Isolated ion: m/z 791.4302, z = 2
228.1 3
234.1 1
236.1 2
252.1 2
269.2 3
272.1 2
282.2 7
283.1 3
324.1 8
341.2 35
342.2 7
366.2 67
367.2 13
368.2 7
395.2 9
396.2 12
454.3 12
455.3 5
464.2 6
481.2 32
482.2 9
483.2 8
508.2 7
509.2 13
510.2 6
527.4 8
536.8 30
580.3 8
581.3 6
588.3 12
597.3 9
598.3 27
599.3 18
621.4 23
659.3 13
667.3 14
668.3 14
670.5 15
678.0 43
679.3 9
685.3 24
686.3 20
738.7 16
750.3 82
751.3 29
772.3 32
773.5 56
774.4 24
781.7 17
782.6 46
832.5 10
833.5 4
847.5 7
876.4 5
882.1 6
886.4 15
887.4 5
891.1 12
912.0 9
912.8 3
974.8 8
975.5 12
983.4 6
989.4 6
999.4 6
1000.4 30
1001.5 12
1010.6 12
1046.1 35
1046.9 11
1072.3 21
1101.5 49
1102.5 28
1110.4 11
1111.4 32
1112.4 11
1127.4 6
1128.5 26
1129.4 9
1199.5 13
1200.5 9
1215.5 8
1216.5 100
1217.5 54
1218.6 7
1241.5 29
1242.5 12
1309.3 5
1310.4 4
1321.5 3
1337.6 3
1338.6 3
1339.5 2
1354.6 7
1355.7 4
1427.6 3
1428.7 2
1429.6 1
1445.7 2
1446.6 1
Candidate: NLLIQNK(+8.01)PGDDPNK(+8.01) [99%]
Mods: a heavy SILAC label on K7 and a heavy SILAC label on K14
Formula: C55[13C]12H112N16[15N]4O23
Calculated monoisotopic mass: 1580.8493 Da
Explained intensity: 60%
Backbone bonds with an ion: 10 of 13
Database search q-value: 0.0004
Source protein: Nuclear pore complex protein Nup214 (NUP214, P35658)
Protein's organism: Homo sapiens
Order not fixed by the main ion series: N1-L2, P8-D10
Fragment assignments: y2 +NK(+8.01) = 269.2; y3 +P = 366.2; y4 +D = 481.2; y7 +PGD = 750.3; y8 +K(+8.01) = 886.4; y9 +N = 1000.4; y10 +Q = 1128.5; y11 +I = 1241.5; y11++ = 621.4; y12 +L = 1354.6; y12++ = 678.0; b2 +NL = 228.1; b3 +L = 341.2; b4 +I = 454.3; b7 +QNK(+8.01) = 832.5; b10 +PGD = 1101.5; b11 +D = 1216.5; b13 +PN = 1427.6; y2-NH3 = 252.1; y4-NH3 = 464.2; y9-NH3 = 983.4; y10-H2O = 1110.4; y10-NH3 = 1111.4; y12-NH3 = 1337.6; b3-NH3 = 324.1; b6-NH3 = 679.3; b11-NH3 = 1199.5; a6 = 668.3; parent-H2O++ = 782.6; y3 13C = 367.2; y4 13C = 482.2; y7 13C = 751.3; b7 13C = 833.5; y8 13C = 887.4; y9 13C = 1001.5; b10 13C = 1102.5; y10-NH3 13C = 1112.4; y10 13C = 1129.4; b11-NH3 13C = 1200.5; b11 13C = 1217.5; y11 13C = 1242.5; y12-NH3 13C = 1338.6; y12 13C = 1355.7; b13 13C = 1428.7

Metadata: The material is from Homo sapiens. Sample details: strain: 293T; material: cell lysate; extract: streptavidin affinity purification. Enzyme: trypsin. MS used: LTQ Orbitrap Velos. Fragment masses are of low resolution, good to about 0.5 m/z.